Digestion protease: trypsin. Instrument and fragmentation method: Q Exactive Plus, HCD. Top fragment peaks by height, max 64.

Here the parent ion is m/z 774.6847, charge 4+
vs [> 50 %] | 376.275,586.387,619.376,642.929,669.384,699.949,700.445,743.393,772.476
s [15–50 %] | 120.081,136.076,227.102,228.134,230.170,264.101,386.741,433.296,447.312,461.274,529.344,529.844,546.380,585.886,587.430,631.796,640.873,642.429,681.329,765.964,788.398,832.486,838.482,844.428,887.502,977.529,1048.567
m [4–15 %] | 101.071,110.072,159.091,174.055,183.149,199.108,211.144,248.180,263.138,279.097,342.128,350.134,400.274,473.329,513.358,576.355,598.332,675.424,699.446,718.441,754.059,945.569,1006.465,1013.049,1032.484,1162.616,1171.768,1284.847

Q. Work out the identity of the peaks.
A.
* 101.07 = immonium Q
* 136.08 = immonium Y
* 230.17 = cleaved tag
* 342.13 = int(DPE)
* 350.13 = int(YDA)
* 376.28 = y1
* 386.74 = y5++
* 447.31 = y2
* 546.38 = y3
* 576.36 = b8++
* 640.87 = b9++
* 669.38 = b10++
* 675.42 = y4
* 772.48 = y5
* 838.48 = b13++
* 887.50 = y6
* 977.53 = b15++
* 1013.05 = b16++
* 1048.57 = b17++
* 1162.62 = b19++

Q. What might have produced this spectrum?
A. [+229.1629]-ERAPELLLEGPLQYDAAIDPEVAK[+229.1629], very strong

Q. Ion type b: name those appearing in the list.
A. b8, b9, b10, b13, b15, b16, b17 and b19.

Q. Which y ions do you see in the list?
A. y1, y2, y3, y4, y5 and y6.